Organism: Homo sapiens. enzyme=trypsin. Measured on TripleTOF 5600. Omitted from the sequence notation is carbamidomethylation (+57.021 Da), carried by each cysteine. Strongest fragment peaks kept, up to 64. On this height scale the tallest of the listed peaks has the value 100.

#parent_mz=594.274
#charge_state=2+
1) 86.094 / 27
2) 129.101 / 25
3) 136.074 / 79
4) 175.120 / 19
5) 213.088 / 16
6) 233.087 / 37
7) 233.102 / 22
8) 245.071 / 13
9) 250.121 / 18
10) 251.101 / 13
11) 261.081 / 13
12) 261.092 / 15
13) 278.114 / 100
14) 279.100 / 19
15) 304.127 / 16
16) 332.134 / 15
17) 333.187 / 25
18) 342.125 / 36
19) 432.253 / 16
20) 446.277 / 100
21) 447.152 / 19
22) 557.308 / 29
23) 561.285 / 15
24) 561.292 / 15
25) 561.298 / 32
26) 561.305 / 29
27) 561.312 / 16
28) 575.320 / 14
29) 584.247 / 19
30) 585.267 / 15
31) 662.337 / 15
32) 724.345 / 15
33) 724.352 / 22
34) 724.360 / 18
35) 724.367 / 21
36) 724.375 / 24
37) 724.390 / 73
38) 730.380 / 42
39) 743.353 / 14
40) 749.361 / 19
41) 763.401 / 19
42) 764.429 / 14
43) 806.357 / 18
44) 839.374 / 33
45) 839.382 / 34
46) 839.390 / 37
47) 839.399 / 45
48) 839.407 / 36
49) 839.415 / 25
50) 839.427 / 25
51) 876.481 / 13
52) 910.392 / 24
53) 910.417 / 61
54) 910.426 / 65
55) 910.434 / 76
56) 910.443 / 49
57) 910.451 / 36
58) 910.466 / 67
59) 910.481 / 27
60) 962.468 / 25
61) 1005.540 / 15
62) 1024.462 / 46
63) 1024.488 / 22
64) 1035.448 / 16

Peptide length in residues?
The peptide has 10 residues.

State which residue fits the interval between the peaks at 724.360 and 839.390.
They sit 115.030 apart, and that matches aspartate (D) (residue mass 115.027).

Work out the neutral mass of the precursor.
The calculation (m/z − 1.00728) × 2 returns 1186.533 Da.

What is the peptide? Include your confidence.
YNADYDLSAR
Match confidence: 99%

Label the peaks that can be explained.
| m/z | ion |
|---|---|
| 86.094 | imm L/I |
| 136.074 | imm Y |
| 175.120 | y1 |
| 250.121 | a2 |
| 278.114 | b2 |
| 333.187 | y3 |
| 446.277 | y4 |
| 447.152 | b4-NH3 |
| 561.298 | y5 |
| 585.267 | prec-H2O^2 |
| 724.360 | y6 |
| 839.390 | y7 |
| 910.426 | y8 |
| 1024.462 | y9 |

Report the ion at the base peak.
Identity of m/z 446.277: y4 - the last 4 residues (LSAR), charge 1+.

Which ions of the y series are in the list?
y1, y3, y4, y5, y6, y7, y8 and y9.